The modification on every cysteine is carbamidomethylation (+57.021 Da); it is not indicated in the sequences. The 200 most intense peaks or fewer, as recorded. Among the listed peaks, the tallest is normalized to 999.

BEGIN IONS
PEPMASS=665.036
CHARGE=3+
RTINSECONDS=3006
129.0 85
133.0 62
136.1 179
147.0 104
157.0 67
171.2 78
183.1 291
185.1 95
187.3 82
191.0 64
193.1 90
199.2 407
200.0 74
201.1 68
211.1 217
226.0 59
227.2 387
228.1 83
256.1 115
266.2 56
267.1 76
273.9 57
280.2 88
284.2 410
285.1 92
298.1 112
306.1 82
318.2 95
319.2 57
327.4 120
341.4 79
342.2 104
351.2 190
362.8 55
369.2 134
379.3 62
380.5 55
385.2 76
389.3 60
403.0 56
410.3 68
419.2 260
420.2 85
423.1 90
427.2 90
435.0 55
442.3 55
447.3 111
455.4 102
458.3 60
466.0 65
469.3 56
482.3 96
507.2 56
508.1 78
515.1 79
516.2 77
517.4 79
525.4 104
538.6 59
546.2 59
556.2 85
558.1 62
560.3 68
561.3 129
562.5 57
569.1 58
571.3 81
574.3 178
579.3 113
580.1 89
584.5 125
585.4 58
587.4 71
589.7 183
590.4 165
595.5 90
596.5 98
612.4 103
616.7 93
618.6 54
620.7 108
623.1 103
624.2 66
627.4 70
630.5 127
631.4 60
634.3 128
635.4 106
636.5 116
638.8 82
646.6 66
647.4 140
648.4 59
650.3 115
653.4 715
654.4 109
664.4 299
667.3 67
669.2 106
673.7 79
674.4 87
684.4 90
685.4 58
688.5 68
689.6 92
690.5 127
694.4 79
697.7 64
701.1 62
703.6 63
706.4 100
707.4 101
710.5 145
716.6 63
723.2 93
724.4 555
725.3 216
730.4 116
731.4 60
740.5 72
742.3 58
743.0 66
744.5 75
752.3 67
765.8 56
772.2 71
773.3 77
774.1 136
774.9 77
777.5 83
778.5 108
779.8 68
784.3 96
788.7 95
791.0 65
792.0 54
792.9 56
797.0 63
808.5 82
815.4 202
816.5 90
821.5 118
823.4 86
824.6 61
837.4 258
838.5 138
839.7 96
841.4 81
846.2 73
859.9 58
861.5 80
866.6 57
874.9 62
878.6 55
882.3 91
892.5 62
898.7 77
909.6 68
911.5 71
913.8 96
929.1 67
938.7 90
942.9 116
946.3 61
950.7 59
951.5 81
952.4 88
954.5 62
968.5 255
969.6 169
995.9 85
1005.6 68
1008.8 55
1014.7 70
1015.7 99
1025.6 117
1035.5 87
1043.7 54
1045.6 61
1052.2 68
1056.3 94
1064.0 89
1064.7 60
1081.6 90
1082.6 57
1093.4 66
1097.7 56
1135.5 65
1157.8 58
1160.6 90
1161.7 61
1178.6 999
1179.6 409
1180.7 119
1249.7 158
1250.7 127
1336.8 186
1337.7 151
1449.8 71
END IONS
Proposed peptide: ILGYPISAPIMIAPTGNHK, confident
Modifications: none
Calculated mass: 1992.0867 Da
Matched intensity: 32%
Order taken from the database: G3-Y4, T15-H18
Fragment ions: 136.1 is imm(Y), 147.0 is y1, 199.2 is a2, 227.2 is b2, 284.2 is y2 or b3, 447.3 is b4, 556.2 is y5, 653.4 is y6, 654.4 is y6 13C, 724.4 is y7, 725.3 is y7 13C, 744.5 is b7, 774.1 is y15 2+, 815.4 is b8, 816.5 is b8 13C, 837.4 is y8, 838.5 is y8 13C, 968.5 is y9, 969.6 is y9 13C, 1025.6 is b10, 1081.6 is y10, 1082.6 is y10 13C, 1178.6 is y11, 1179.6 is y11 13C, 1249.7 is y12, 1250.7 is y12 13C, 1336.8 is y13, 1337.7 is y13 13C, 1449.8 is y14

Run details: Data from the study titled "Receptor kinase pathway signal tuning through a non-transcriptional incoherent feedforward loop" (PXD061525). This sample is of Arabidopsis thaliana origin. Conditions of this sample: treatment: CLE45 peptide; material: roots; dose: 20 nM; time: 3 h treatment; extract: anti-GFP immunoprecipitate, gel lane 15-250 kDa. The peptides result from digestion with trypsin. Measured on Orbitrap Fusion. Fragments were measured at unit resolution, so match them within 0.5 m/z.